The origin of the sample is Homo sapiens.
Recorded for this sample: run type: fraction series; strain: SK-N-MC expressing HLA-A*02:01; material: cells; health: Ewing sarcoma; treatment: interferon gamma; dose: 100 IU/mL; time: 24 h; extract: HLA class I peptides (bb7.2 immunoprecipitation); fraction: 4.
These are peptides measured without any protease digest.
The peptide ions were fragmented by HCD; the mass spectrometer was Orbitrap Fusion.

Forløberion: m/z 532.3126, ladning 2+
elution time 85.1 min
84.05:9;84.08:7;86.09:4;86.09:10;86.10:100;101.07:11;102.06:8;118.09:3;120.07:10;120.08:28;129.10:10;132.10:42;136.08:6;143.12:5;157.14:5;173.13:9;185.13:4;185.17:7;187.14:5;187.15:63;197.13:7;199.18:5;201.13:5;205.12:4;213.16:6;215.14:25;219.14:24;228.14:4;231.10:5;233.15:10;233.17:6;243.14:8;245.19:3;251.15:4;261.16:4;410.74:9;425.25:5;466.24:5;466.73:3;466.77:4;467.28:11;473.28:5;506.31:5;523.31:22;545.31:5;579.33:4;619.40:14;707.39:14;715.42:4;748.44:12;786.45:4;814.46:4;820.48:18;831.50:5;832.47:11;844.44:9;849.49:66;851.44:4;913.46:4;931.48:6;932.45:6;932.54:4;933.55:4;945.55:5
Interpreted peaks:
132.10,y(1)+
506.31,y(4)+
619.40,y(5)+
748.44,y(6)+
849.49,y(7)+
425.25,y(7)++
215.14,b(2)+
932.54,b(8)+
466.77,b(8)++
261.16,y(2)-H2O+
832.47,y(7)-NH3+
945.55,y(8)-NH3+
473.28,y(8)-NH3++
197.13,b(2)-H2O+
187.15,a(2)+
523.31,precursor-H2O++
231.10,internal TE
243.14,internal EL
84.05,imm(E-H2O)
86.10,imm(L/I)
102.06,imm(E)
120.08,imm(F)
Call: TLTELRAFL
Certainty: near certain
Modifications: none
Elemental formula: C49H82N12O14
Monoisotopic mass: 1062.6073 Da
Precursor error: +3.1 ppm
Intensity explained: 61%
Bonds covered: 5 of 8
Protein's organism: Homo sapiens